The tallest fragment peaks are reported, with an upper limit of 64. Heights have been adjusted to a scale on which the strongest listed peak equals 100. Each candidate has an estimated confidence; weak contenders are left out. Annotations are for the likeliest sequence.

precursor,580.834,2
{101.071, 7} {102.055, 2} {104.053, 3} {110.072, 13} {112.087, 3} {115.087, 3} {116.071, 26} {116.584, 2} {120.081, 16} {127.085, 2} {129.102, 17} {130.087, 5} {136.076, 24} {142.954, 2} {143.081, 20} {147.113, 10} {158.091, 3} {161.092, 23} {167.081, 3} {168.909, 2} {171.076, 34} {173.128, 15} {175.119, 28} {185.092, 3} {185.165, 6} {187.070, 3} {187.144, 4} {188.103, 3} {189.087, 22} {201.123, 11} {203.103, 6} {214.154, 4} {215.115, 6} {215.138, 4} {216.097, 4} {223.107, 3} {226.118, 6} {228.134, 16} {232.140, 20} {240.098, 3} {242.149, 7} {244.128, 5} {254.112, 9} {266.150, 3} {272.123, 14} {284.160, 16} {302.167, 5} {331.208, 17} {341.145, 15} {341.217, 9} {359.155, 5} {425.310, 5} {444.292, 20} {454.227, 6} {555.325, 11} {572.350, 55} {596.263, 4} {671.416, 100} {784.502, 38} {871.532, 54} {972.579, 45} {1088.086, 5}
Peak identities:
101.071  Imm-Q
112.087  Imm-R-NH3
158.091  y_1-NH3
161.092  a_2
171.076  b_2-H2O
173.128  internal-SL-CO
175.119  y_1
185.092  internal-TT-H2O
189.087  b_2
201.123  internal-SL
203.103  internal-TT
214.154  internal-QI-CO
215.115  y_2-NH3
228.134  internal-VQ
232.140  y_2
242.149  internal-QI
272.123  b_3-H2O
331.208  y_3
341.217  internal-LVQ
359.155  b_4-H2O
444.292  y_4
555.325  y_5-NH3
572.350  y_5
671.416  y_6
784.502  y_7
871.532  y_8
972.579  y_9
Suggested sequence: STTSLVQIVGR (secure)
Mods: none
Theoretical neutral mass: 1159.6561 Da
Cleavages seen: 9 of 10
Observed mass: 1159.653 Da

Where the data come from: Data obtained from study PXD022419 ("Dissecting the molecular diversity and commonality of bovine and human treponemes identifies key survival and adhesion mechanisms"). Sample details: material: cell pellet. The sample was digested using trypsin. Acquisition instrument: Q Exactive.